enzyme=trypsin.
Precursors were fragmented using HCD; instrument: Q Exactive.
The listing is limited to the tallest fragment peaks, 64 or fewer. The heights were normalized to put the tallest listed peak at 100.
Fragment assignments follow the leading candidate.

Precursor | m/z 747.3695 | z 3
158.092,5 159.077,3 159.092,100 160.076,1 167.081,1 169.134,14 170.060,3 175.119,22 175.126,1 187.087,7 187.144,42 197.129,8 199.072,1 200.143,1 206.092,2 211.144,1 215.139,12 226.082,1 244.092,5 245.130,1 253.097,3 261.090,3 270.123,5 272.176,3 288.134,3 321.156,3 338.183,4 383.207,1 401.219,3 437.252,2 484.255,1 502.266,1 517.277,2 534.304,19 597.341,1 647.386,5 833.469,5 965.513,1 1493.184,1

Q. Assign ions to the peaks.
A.
- 175.12: y(1)
- 338.18: y(2)
- 437.25: y(3)
- 534.30: y(4)
- 647.39: y(5)
- 833.47: y(6)
- 215.14: b(2)
- 401.22: b(3)
- 502.27: b(4)
- 158.09: y(1)-NH3
- 321.16: y(2)-NH3
- 517.28: y(4)-NH3
- 197.13: b(2)-H2O
- 383.21: b(3)-H2O
- 484.26: b(4)-H2O
- 597.34: b(5)-H2O
- 187.14: a(2)
- 159.08: int(GT)
- 211.14: int(LP)
- 244.09: int(DQ)
- 245.13: int(IM)
- 261.09: int(ME)
- 270.12: int(WT-H2O)
- 288.13: int(WT)
- 159.09: Imm-W

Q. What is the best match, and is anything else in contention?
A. TLWTIMEGTDQMWLPVYR, 0.99

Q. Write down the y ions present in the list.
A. y1, y2, y3, y4, y5 and y6.

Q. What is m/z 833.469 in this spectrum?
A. Peak m/z 833.469 -> y(6): the last 6 residues (WLPVYR), charge 1+.

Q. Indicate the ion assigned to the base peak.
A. m/z 159.092: Imm-W, the immonium ion of tryptophan.

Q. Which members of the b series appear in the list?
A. b2, b3 and b4.